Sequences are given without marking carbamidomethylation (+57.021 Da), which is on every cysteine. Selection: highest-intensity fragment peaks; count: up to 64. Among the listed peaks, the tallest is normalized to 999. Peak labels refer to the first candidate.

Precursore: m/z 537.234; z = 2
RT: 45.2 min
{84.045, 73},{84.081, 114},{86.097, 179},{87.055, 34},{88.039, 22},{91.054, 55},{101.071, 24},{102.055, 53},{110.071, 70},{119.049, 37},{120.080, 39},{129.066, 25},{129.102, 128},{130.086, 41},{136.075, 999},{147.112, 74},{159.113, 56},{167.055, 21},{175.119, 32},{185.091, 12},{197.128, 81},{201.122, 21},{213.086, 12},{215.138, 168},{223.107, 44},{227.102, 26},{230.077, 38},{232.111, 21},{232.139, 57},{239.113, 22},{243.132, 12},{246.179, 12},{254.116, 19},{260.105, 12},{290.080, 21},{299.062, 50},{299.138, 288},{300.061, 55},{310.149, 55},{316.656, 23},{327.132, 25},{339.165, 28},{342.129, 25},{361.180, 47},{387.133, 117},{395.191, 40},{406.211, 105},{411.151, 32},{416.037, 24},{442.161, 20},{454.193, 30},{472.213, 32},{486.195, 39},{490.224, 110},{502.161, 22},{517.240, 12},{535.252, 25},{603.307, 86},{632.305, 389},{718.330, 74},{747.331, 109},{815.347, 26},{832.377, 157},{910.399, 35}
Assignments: y1+ = 147.112 | y2+ = 246.179 | y3+ = 406.211 | y4+ = 535.252 | y5+ = 632.305 | y5++ = 316.656 | y6+ = 747.331 | y7+ = 910.399 | b2+ = 327.132 | b3+ = 442.161 | y1-H2O+ = 129.102 | y1-NH3+ = 130.086 | y4-H2O+ = 517.240 | a2+ = 299.138 | internal DP-CO = 185.091 | internal DP = 213.086 | internal PE = 227.102 | internal CV-CO = 232.111 | internal CV = 260.105 | internal EC = 290.080 | internal DPE = 342.129 | internal PEC = 387.133 | internal DPEC = 502.161 | imm E-H2O = 84.045 | imm K-NH3 = 84.081 | imm D = 88.039 | imm E = 102.055 | imm Y = 136.075
Shortlist:
- YYDPECVK	99%
PTMs: only the fixed ones
Elemental formula: C48H68N10O16S
Theoretical neutral mass: 1072.4535 Da
Explained intensity: 59%
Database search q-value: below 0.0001
Protein: Large ribosomal subunit protein uL15m (MEDL_67287, A0A8S3VDF7)
Taxon: Mytilus edulis
Measured neutral mass: 1072.453 Da
Likely interfering peptide: EINDIEEGR/2 at m/z 537.76, with y1+ = 175.119 | y2+ = 232.139 | b2+ = 243.132 | y3+ = 361.180 | y4+ = 490.224 | y5+ = 603.307 | y6+ = 718.330 | y7+ = 832.377

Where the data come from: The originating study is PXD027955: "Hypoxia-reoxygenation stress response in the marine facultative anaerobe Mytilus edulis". The material is from Mytilus edulis. Sample details: material: digestive gland mitochondria; extract: phosphoprotein enrichment; treatment: normoxic control. Proteolysis was carried out with trypsin. MS instrument: Q Exactive.